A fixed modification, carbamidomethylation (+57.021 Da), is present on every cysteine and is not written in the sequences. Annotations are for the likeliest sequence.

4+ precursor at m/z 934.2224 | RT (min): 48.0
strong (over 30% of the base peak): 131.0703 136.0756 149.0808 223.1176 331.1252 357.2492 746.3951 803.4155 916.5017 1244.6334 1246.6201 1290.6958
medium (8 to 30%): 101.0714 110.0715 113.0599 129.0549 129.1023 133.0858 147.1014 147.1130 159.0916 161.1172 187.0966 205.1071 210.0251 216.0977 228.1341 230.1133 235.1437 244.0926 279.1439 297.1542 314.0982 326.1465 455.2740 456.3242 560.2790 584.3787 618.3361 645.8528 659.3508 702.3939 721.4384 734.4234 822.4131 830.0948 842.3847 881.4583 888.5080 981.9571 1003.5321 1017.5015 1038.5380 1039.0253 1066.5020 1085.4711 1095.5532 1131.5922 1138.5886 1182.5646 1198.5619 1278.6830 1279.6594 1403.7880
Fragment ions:
| m/z | ion |
|---|---|
| 147.1130 | y1 +K |
| 357.2492 | y3 +PI |
| 456.3242 | y4 +V |
| 584.3787 | y5 +Q |
| 721.4384 | y6 +H |
| 1290.6958 | y11 |
| 645.8528 | y11²⁺ |
| 1403.7880 | y12 +L |
| 702.3939 | y12²⁺ |
| 881.4583 | y15²⁺ +DQD |
| 1038.5380 | y18²⁺ +SNL |
| 1138.5886 | y20²⁺ +SL |
| 1244.6334 | y22²⁺ +PN[Deamidated] |
| 830.0948 | y22³⁺ |
| 455.2740 | b4 |
| 618.3361 | b5 +Y |
| 746.3951 | b6 +Q |
| 803.4155 | b7 +G |
| 916.5017 | b8 +L |
| 1003.5321 | b9 +S |
| 1131.5922 | b10 +Q |
| 1246.6201 | b11 +D |
| 129.1023 | y1-H2O |
| 888.5080 | a8 |
| 216.0977 | int. SQ |
| 228.1341 | int. NL |
| 244.0926 | int. QD |
| 326.1465 | int. PNN |
| 331.1252 | int. SQD |
| 101.0714 | Imm-Q |
| 110.0715 | Imm-H |
| 136.0756 | Imm-Y |
Top hit: LRGQYQGLSQDPN[Deamidated]SLSNLDQDLPNNMIHQVPIK
P(correct): 60%
Lower-ranked matches: LRGQYQGLSQDPNSLSN[Deamidated]LDQDLPNNMIHQVPIK, probability 25%; LRGQYQGLSQDPNSLSNLDQDLPNNMIHQVPIK as its M+1 isotope, probability 10%
Species: Homo sapiens
Measured neutral mass: 3732.860 Da

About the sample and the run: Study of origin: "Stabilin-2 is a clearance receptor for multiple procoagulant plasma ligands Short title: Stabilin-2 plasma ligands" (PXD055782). Sampled organism(s): Homo sapiens. Sample details: material: cultured cells incubated with human plasma; treatment: human plasma and biotin (TurboID proximity labeling); extract: streptavidin pull-down of biotinylated proteins. Digestion enzyme: trypsin. Spectra from Q Exactive, fragmentation method HCD.